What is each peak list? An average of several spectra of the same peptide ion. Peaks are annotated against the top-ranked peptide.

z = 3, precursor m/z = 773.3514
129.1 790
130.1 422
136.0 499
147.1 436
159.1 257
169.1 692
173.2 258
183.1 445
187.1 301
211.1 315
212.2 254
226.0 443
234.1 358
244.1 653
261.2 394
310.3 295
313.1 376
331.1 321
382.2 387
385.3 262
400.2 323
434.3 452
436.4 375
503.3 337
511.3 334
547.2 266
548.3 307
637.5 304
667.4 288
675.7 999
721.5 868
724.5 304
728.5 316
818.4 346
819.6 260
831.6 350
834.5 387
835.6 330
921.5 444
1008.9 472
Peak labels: 147.1 -> y1; 234.1 -> y2; 434.3 -> y4; 721.5 -> y7; 834.5 -> y8; 921.5 -> y9; 187.1 -> b2; 244.1 -> b3; 331.1 -> b4; 547.2 -> b6; 818.4 -> b9; 129.1 -> y1-H2O; 169.1 -> b2-H2O; 313.1 -> b4-H2O; 400.2 -> b5-H2O; 159.1 -> a2
Match: [Acetyl]-SGGSSESSPLS[Phospho]GQNSLSSLSISK
Posterior probability: 0.40
Next best: [Acetyl]-SGGSSESS[Phospho]PLSGQNSLSSLSISK (0.20); [Acetyl]-SGGSS[Phospho]ESSPLSGQNSLSSLSISK (0.10); [Acetyl]-SGGSSESSPLSGQNS[Phospho]LSSLSISK (0.10)
The peaks do not settle the modification site.

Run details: The sample was sourced from Zea mays. Precursor fragmentation: HCD. MS2 resolution: low (0.5 m/z tolerance).